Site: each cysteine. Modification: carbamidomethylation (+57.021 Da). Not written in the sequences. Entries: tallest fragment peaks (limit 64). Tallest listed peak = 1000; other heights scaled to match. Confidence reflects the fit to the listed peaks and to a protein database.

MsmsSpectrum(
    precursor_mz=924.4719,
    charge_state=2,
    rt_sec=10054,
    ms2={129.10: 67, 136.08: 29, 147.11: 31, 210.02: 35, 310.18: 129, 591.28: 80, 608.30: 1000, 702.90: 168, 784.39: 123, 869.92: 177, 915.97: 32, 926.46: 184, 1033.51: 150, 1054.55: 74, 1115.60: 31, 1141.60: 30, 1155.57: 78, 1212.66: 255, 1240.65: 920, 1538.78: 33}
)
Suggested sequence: AEQDLRDLLSVPSNYK
Confidence: 0.90
Modifications: none
Backbone bonds with an ion: 6 of 15
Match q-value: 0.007
Protein match: Phosphoserine aminotransferase (serC, Q88M07)
Position in protein: 54-69
Species: Pseudomonas putida
Precursor neutral mass: 1846.929 Da
Peak labels: 129.10 y1-H2O; 136.08 Y immonium; 147.11 y1; 310.18 y2; 591.28 y5-NH3; 608.30 y5; 702.90 y12++; 915.97 parent-NH3++; 1054.55 b9; 1141.60 b10; 1212.66 a11; 1240.65 b11; 1538.78 b14

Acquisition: Origin (species): Pseudomonas putida KT2440. The sample: strain: PaW85 (KT2440 isogenic); material: whole cells; genotype: truA deletion; medium: M9 glucose + casamino acids; time: mid-log phase. Digestion enzyme: trypsin. Instrument used: LTQ Orbitrap XL.